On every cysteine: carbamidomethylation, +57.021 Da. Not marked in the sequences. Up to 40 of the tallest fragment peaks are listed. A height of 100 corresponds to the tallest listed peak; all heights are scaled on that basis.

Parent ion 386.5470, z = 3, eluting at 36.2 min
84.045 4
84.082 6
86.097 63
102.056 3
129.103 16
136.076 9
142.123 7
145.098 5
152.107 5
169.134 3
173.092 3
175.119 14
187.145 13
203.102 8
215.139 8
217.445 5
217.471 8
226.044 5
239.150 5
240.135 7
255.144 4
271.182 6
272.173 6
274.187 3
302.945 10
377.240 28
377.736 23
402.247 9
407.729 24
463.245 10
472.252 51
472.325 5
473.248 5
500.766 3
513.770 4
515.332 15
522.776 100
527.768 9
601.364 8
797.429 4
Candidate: LTEGSERLPR (prob. 0.99)
Modifications: none
Precursor mass error: -0.7 ppm
Intensity explained: 60%
Bond coverage: 6 of 9
Protein: Histone acetyltransferase KAT6A (KAT6A, Q92794)
Position in protein: 962-971
Order taken from the database: G4-E6, R7-L8
Peaks accounted for: y1 = 175.12 | y2 = 272.17 | y4(2+) = 271.18 | y7(2+) = 407.73 | y8(2+) = 472.25 | y9(2+) = 522.78 | b2 = 215.14 | y2-NH3 = 255.14 | y7-NH3 = 797.43 | y8-H2O(2+) = 463.25 | y9-H2O(2+) = 513.77 | a2 = 187.15 | Imm-E-H2O = 84.05 | Imm-L/I = 86.10 | Imm-E = 102.06

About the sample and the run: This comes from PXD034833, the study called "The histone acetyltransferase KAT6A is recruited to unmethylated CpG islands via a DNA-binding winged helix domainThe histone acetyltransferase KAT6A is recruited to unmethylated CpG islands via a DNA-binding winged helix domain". Sample organism: Homo sapiens. The sample: strain: HEK293; material: cells; extract: FLAG immunoprecipitation. Peptides were produced with trypsin as the protease. Mass spectrometer: Q Exactive HF. Fragmentation method: HCD.